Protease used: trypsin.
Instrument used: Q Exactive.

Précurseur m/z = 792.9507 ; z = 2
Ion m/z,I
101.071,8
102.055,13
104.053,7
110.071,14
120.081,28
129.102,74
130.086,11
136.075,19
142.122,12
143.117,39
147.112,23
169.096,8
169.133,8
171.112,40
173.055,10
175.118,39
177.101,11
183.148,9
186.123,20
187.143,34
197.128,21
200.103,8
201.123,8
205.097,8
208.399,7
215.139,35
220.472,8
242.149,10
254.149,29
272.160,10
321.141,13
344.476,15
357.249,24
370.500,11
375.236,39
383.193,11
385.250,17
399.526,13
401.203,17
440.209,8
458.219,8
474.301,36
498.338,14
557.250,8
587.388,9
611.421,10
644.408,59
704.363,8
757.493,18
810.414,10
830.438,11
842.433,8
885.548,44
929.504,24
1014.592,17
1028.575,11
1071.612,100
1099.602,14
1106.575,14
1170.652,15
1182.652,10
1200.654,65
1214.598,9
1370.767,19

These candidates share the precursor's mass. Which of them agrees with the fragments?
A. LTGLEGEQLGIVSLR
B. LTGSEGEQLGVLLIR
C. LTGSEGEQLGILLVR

The peptide is LTGLEGEQLGIVSLR (A). Counting the matched b and y ions gives 14 for A, 4 for B and 4 for C.

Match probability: 99%
Explained peaks: 175.12 y1 +R; 375.24 y3 +SL; 474.30 y4 +V; 587.39 y5 +I; 644.41 y6 +G; 757.49 y7 +L; 885.55 y8 +Q; 1014.59 y9 +E; 1071.61 y10 +G; 1200.65 y11 +E; 1370.77 y13 +GL; 215.14 b2 +LT; 272.16 b3 +G; 385.25 b4 +L; 1182.65 y11-H2O; 197.13 b2-H2O; 254.15 b3-H2O; 187.14 a2; 357.25 a4; 143.12 internal GL-CO; 171.11 internal GL; 201.12 internal SL; 242.15 internal QL; 401.20 internal TGLE; 101.07 imm(Q); 102.06 imm(E)